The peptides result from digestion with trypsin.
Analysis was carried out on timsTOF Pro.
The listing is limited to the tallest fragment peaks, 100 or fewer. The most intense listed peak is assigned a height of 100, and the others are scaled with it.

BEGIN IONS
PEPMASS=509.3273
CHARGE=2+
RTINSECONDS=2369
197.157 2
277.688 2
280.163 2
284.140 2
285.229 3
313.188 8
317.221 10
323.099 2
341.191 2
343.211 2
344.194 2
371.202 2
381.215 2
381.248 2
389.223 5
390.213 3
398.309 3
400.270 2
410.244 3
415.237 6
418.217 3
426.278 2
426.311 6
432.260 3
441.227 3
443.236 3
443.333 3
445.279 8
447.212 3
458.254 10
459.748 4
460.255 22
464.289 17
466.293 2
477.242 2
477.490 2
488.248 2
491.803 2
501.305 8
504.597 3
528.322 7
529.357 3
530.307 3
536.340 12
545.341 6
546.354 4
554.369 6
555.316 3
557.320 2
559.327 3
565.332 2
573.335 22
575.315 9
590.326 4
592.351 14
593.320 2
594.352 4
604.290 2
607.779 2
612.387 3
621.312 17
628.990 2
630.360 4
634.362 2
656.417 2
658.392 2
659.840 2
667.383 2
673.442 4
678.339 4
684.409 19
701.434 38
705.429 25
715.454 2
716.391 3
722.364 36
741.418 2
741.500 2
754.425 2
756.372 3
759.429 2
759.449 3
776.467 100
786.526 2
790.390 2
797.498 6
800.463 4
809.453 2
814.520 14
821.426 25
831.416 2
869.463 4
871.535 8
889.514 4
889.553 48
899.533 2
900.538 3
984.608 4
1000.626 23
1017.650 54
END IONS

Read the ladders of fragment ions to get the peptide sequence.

The neutral mass of the precursor (m/z 509.3273, 2+) is 1016.640 Da.

From the C-terminus, the y series, with water plus one proton (19.018) as its origin:
y(n) 317.221: +298.203 = an unassigned stretch
y(n) 464.289: +147.068 = F
y(n) 592.351: +128.062 = Q
y(n) 705.429: +113.078 = L/I
y(n) 776.467: +71.038 = A
y(n) 889.553: +113.086 = L/I
Gap between the last y ion and the whole peptide (MH+): 128.09 = K

b series, read from the N-terminus, starting from a proton (1.007):
b(n) 426.311: +425.304 = an unassigned stretch
b(n) 554.369: +128.058 = Q
b(n) 701.434: +147.065 = F
b(n) 814.520: +113.086 = L/I
b(n) 871.535: +57.015 = G
Whole peptide (MH+, less water) minus the last b ion: 128.10 = K

Assigned peptide KLALQFIGK, theoretical mass 1016.638 Da. Telling L from I takes more than these masses.

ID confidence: very high, 99%
Interpreted peaks:
b5++	277.688
a3	285.229
int. ALQ	313.188
y3	317.221
int. LQF	389.223
b4	426.311
y8++	445.279
int. ALQF	460.255
y4	464.289
b5	554.369
y5-NH3	575.315
y5	592.351
a6	673.442
b6-NH3	684.409
b6	701.434
y6	705.429
y7-NH3	759.449
y7	776.467
a7	786.526
b7-NH3	797.498
b7	814.520
b8	871.535
y8	889.553
p	1017.650